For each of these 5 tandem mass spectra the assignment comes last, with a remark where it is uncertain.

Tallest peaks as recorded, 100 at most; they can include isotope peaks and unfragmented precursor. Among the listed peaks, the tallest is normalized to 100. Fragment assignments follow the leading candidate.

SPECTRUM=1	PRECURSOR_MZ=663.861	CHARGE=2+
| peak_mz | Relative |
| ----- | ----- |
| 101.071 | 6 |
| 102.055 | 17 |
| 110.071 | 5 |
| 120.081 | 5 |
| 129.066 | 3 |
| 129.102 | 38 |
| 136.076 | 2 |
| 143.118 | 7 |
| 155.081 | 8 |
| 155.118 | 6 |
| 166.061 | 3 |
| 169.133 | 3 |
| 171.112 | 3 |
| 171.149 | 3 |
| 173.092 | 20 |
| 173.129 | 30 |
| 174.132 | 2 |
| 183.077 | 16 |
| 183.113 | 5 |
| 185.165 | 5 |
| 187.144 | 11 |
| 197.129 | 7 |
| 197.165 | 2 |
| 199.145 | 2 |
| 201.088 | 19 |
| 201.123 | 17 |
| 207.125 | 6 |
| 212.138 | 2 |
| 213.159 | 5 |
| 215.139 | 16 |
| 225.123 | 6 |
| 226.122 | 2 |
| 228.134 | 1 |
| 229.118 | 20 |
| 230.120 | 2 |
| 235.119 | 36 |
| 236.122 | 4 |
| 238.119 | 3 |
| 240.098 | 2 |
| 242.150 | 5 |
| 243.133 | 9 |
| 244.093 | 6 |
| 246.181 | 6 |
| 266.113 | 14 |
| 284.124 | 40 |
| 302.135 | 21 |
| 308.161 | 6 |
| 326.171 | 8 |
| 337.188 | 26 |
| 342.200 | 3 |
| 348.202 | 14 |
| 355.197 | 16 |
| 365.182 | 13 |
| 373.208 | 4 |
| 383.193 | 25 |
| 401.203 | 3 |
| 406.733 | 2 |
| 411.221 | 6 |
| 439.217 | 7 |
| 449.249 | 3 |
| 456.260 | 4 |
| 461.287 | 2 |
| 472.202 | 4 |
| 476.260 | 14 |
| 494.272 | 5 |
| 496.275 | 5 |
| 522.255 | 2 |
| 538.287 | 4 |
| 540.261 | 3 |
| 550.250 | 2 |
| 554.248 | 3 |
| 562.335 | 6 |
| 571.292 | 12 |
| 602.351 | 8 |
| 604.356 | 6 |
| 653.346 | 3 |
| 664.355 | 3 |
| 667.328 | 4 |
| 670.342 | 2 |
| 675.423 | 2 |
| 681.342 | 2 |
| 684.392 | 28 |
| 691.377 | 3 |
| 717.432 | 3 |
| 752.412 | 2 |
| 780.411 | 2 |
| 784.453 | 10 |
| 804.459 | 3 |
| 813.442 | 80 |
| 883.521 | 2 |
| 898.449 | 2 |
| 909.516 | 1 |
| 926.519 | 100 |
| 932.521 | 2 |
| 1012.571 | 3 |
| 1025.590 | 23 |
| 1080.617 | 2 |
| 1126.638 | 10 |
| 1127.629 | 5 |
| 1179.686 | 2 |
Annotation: 246.181 is y2, 684.392 is y6, 813.442 is y7, 926.519 is y8, 1025.590 is y9, 1126.638 is y10, 201.088 is b2, 302.135 is b3, 401.203 is b4, 129.102 is y1-H2O, 183.077 is b2-H2O, 284.124 is b3-H2O, 383.193 is b4-H2O, 496.275 is b5-H2O, 102.055 is a1, 173.092 is a2, 373.208 is a4, 173.129 is int. TV-CO, 183.113 is int. TV-H2O, 185.165 is int. VL-CO, 201.123 is int. TV, 213.159 is int. VL, 215.139 is int. LE-CO, 225.123 is int. LE-H2O, 229.118 is int. DL, 243.133 is int. LE, 342.200 is int. VLE, 439.217 is int. LN(-17.03)DL, 174.132 is int. TV-CO 13C, 230.120 is int. DL 13C
Likeliest peptide: EATVLELN(-17.03)DLVK
Confidence in the match: moderate, 70%
Could also be: none of these (very weak, 30%)
Precursor neutral mass: 1325.707 Da

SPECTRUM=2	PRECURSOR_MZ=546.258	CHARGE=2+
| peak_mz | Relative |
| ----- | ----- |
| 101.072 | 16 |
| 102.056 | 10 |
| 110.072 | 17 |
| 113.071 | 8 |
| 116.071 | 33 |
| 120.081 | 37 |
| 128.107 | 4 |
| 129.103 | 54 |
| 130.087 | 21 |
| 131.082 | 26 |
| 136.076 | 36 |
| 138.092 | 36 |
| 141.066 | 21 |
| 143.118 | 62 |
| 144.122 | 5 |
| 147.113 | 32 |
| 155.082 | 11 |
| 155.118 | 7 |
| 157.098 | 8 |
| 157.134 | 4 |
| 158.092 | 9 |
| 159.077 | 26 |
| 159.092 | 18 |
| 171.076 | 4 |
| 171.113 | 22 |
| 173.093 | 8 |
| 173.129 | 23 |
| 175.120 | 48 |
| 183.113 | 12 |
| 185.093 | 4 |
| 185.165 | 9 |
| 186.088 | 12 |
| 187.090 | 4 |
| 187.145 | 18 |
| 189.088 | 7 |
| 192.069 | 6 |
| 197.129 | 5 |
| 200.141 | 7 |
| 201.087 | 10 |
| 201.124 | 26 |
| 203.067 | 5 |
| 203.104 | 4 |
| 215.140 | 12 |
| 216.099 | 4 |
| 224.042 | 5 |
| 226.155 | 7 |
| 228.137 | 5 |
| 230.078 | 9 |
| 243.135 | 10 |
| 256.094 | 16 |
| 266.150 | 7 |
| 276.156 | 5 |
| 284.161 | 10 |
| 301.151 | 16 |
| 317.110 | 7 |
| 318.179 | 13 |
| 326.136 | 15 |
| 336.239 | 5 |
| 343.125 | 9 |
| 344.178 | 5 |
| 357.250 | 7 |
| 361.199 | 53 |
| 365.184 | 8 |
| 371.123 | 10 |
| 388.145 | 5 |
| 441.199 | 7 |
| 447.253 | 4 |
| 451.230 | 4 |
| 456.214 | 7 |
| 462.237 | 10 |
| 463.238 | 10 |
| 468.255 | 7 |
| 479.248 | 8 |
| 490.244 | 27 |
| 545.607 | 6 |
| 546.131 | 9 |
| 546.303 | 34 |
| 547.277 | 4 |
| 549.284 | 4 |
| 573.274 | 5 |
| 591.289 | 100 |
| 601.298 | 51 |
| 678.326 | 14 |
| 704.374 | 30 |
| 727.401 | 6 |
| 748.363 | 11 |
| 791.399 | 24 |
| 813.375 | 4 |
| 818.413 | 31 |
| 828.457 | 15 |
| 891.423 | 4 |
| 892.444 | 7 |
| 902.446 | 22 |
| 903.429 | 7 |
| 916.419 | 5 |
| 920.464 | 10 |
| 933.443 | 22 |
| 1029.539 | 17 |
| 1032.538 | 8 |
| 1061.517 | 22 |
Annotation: 175.120 is y1, 361.199 is y2, 490.244 is y3, 591.289 is y4, 704.374 is y5, 818.413 is y6, 933.443 is y7, 159.077 is b2, 388.145 is b4, 158.092 is y1-NH3, 573.274 is y4-H2O, 916.419 is y7-NH3, 141.066 is b2-H2O, 256.094 is b3-H2O, 371.123 is b4-NH3, 131.082 is a2, 317.110 is int. SDN, 102.056 is imm. E, 159.092 is imm. W
Likeliest peptide: ASDNLTEWR
Confidence in the match: very strong, 99%
Theoretical neutral mass: 1090.5043 Da
Precursor neutral mass: 1090.501 Da
Specificity: one end was not made by the enzyme
Order taken from the database: A1-S2

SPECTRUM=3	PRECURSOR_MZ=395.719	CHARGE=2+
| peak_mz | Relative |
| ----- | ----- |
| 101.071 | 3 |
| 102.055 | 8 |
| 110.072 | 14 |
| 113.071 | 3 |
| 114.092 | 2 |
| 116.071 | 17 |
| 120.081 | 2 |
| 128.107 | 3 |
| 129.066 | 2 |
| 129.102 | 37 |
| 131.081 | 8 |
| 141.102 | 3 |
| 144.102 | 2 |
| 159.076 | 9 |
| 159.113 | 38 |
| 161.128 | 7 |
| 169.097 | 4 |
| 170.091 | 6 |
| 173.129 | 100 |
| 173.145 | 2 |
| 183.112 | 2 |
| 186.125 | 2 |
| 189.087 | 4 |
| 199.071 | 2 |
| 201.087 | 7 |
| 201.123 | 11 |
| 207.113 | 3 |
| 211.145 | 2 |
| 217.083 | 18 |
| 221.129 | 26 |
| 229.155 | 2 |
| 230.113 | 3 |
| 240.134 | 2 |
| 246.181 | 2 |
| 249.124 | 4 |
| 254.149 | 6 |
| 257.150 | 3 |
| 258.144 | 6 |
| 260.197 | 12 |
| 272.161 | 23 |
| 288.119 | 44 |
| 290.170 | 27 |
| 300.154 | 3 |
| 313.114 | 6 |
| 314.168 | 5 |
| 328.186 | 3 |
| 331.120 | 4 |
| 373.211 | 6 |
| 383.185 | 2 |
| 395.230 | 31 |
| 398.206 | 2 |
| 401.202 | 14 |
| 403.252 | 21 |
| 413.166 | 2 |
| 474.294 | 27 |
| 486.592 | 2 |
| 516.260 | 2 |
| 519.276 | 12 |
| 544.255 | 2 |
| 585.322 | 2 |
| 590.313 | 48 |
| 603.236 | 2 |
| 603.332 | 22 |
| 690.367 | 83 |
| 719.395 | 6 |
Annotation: 519.276 is y4, 590.313 is y5, 201.123 is b2, 272.161 is b3, 401.202 is b4, 129.102 is y1-H2O, 373.211 is y3-NH3, 183.112 is b2-H2O, 254.149 is b3-H2O, 173.129 is a2, 314.168 is int. IAE, 102.055 is imm. E
Likeliest peptide: SIAEDKK
Confidence in the match: very weak, 35%
Could also be: LSAE(+14.02)TQK (very weak, 10%); none of these (weak, 55%)
Different peptides fit this precursor.
Precursor neutral mass: 789.423 Da

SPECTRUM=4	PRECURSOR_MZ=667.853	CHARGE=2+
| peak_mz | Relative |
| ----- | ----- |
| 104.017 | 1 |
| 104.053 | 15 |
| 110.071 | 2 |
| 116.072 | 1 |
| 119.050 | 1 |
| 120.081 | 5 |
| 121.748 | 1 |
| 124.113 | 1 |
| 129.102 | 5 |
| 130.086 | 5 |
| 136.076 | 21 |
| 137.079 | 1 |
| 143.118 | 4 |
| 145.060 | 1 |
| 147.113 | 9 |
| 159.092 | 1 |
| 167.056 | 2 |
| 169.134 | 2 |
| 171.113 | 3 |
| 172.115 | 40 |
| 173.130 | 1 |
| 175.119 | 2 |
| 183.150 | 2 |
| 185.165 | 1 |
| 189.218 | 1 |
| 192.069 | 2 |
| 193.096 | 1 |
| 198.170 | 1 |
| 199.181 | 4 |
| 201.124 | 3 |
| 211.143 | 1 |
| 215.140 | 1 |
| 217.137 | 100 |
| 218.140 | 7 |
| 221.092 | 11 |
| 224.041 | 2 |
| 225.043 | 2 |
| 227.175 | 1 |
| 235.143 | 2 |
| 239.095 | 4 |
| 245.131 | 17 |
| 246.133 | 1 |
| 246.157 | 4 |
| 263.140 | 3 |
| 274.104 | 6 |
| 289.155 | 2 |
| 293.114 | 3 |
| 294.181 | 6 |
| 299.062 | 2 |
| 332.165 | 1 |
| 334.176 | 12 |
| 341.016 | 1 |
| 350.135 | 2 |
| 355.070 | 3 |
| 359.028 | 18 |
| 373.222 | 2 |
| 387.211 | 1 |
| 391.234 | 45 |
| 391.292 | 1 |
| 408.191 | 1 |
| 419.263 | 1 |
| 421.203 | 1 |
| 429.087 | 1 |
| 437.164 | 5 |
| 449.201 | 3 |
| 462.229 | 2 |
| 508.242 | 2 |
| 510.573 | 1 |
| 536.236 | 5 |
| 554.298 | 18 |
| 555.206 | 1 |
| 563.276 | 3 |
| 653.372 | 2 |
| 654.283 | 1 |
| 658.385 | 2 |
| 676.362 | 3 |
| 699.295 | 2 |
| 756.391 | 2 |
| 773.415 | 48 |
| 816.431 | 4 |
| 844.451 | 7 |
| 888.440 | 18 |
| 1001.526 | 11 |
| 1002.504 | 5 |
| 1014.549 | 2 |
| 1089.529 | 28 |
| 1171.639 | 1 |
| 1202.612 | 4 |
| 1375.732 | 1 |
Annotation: 175.119 is y1, 462.229 is y4, 563.276 is y5, 676.362 is y6, 773.415 is y7, 387.211 is y7++, 888.440 is y8, 1001.526 is y9, 1171.639 is y11, 221.092 is b2, 334.176 is b3, 756.391 is y7-NH3, 193.096 is a2, 136.076 is imm. Y, 137.079 is imm. Y 13C
Likeliest peptide: YGIIDPLTSE(+14.02)GR
Confidence in the match: moderate, 80%
Could also be: YGIIDPLTSEGR(+14.02) (very weak, 5%); none of these (very weak, 15%)
Localization is not certain.
Precursor neutral mass: 1333.691 Da

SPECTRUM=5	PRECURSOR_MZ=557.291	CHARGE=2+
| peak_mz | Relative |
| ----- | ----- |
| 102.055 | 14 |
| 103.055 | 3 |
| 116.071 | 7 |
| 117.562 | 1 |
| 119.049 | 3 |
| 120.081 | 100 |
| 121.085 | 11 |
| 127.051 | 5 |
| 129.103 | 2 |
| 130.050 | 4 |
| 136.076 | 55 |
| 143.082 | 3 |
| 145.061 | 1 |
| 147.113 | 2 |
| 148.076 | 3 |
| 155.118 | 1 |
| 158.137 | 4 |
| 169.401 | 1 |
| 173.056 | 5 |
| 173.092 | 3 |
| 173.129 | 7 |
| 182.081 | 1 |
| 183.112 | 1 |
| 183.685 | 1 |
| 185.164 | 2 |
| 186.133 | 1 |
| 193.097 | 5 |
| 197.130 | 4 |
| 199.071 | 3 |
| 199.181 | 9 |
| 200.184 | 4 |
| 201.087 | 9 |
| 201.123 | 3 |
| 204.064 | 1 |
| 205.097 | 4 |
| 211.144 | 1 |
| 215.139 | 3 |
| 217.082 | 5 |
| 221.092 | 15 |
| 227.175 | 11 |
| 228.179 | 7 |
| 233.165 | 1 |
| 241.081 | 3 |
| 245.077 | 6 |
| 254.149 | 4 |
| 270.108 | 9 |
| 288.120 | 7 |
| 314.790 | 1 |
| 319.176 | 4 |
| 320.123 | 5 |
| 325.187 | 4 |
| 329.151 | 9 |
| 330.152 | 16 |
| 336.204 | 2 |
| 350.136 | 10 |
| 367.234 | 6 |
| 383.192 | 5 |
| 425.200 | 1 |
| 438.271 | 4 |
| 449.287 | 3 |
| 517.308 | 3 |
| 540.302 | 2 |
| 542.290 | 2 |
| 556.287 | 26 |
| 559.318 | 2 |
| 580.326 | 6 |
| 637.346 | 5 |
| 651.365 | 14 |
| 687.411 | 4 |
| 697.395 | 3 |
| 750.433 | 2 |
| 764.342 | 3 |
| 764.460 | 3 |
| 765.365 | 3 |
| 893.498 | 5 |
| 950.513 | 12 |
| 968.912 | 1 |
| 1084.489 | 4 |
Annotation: 336.204 is y2, 449.287 is y3, 580.326 is y4, 651.365 is y5, 764.460 is y6, 893.498 is y7, 950.513 is y8, 221.092 is b2, 350.136 is b3, 319.176 is y2-NH3, 193.097 is a2, 102.055 is imm. E, 120.081 is imm. F, 136.076 is imm. Y, 121.085 is imm. F 13C
Likeliest peptide: YGEIAMIFR(+14.02)
Confidence in the match: strong, 90%
Theoretical neutral mass: 1112.5689 Da
Precursor neutral mass: 1112.567 Da
Order taken from the database: F8-R9

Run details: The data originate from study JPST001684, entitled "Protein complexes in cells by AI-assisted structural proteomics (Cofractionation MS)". Sample from Bacillus subtilis subsp. subtilis str. 168. The peptides result from digestion with trypsin. Acquisition instrument: Q Exactive.